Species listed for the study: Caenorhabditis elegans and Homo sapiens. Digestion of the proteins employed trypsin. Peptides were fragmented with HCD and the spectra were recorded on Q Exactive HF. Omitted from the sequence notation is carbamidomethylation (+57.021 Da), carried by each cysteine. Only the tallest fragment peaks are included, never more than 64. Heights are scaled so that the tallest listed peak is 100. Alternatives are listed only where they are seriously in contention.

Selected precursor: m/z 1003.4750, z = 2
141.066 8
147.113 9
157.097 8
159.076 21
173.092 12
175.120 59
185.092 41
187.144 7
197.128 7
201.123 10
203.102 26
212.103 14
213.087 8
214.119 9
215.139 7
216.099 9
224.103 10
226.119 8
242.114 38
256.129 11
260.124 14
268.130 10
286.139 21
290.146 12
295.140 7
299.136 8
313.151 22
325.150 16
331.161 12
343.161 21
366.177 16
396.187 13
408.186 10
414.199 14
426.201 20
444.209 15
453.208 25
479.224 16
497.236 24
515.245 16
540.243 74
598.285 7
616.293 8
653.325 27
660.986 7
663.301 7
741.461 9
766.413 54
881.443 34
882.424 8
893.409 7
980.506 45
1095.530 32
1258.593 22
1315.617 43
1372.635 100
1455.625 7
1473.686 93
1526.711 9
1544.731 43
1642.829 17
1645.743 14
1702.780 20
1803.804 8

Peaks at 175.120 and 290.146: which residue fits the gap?
The separation is 115.026, consistent with aspartate (D) at residue mass 115.027.

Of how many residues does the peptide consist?
19 residues in total.

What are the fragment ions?
175.120 y1
290.146 y2
453.208 y3
540.243 y4
653.325 y5
766.413 y6
881.443 y7
980.506 y8
1095.530 y9
1258.593 y10
1315.617 y11
1372.635 y12
1473.686 y13
1544.731 y14
1702.780 y16
203.102 b2
1526.711 y14-H2O
185.092 b2-H2O
286.139 b3-H2O
343.161 b4-H2O
444.209 b5-H2O
515.245 b6-H2O
616.293 b7-H2O
893.409 b10-H2O
141.066 int TG-H2O
159.076 int TG
173.092 int TA
201.123 int IS
216.099 int TGG
242.114 int TTG-H2O
260.124 int TTG
331.161 int TGTA

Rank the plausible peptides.
TTTGTATGGYDVDLISYDR
Chance of being right: 99%

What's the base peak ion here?
Peak m/z 1372.635 -> y12: the last 12 residues (GGYDVDLISYDR), charge 1+.

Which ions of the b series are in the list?
b2.

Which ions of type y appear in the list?
y1, y2, y3, y4, y5, y6, y7, y8, y9, y10, y11, y12, y13, y14 and y16.